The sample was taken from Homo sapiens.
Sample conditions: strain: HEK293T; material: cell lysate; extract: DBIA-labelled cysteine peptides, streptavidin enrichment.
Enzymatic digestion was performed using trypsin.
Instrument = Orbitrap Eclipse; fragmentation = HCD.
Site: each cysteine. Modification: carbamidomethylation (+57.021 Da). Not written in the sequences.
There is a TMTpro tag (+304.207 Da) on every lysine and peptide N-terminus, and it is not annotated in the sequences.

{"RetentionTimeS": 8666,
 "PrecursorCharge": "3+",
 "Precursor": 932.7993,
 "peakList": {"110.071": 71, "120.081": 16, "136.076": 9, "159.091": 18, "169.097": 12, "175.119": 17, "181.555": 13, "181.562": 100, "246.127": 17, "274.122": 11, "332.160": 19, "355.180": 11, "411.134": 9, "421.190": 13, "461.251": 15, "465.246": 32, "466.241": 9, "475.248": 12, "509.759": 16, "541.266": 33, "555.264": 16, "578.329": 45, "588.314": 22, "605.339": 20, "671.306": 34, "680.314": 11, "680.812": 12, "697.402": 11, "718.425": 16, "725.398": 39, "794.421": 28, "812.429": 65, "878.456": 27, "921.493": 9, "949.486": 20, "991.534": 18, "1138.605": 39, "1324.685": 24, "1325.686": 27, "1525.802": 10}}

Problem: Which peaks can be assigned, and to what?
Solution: 175.119: y1, 605.339: y5, 718.425: y6, 878.456: y7, 991.534: y8, 1138.605: y9, 1324.685: y10, 465.246: b1, 578.329: b2, 725.398: b3, 812.429: b4, 949.486: b5, 475.248: b5++, 555.264: b6++, 680.314: b8++, 588.314: y5-NH3, 794.421: b4-H2O, 466.241: b5-H2O++, 671.306: b8-H2O++, 697.402: a3, 921.493: a5, 169.097: internal PA, 246.127: internal IC-CO, 274.122: internal IC, 332.160: internal PAY, 411.134: internal CYS, 421.190: internal FIC, 110.071: immonium H, 120.081: immonium F, 136.076: immonium Y, 159.091: immonium W, 680.812: b8++ isotope, 1325.686: y10 isotope

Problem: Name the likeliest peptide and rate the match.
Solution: CLFSHCYSLWFICLPAYVR, near certain, 99%

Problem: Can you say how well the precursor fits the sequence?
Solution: The calculated value is m/z 932.7976, and the resulting error is +1.8 ppm.

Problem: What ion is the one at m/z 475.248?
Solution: The peak at m/z 475.248 is b5++: the first 5 residues (CLFSH), charge 2+.